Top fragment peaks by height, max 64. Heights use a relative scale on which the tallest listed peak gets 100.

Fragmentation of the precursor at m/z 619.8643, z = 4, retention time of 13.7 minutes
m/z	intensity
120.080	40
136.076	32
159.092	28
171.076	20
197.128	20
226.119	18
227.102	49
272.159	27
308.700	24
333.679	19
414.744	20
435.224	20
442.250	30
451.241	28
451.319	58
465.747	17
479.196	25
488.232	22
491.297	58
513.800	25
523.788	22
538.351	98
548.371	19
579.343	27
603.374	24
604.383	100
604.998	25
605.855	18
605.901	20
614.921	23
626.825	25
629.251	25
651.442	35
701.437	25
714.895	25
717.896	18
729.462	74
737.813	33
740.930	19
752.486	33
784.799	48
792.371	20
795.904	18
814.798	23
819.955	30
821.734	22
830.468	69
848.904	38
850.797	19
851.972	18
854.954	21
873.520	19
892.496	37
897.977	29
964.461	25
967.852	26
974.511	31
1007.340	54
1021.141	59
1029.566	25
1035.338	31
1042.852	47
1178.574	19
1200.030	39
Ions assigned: 159.092 [immonium W]; 272.159 [internal VAT]; 451.319 [y1+]; 491.297 [b1+]; 538.351 [y2+]; 604.383 [b2+]; 651.442 [y3+]; 701.437 [b3+]; 752.486 [y4+]; 830.468 [b4+]; 1029.566 [b6+]
Sequences that fit:
#1 [TMTpro]-WIPEAQILGGGQVATLSK[TMTpro] (confidence 99%)
Mods: a TMTpro tag on the N-terminus and a TMTpro tag on K18 | Mass error: -2.6 ppm | Intensity explained: 27% | Bonds covered: 9 of 17 | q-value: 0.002 | Neutral mass: 2475.428 Da

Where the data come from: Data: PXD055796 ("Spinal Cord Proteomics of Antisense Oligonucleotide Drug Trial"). Organism of origin: Homo sapiens. Conditions of this sample: run type: fraction series; material: spinal cord tissue; extract: high-pH reversed-phase peptide fraction; fraction: 23. The peptides result from digestion with trypsin. Which instrument and fragmentation? Orbitrap Astral and HCD.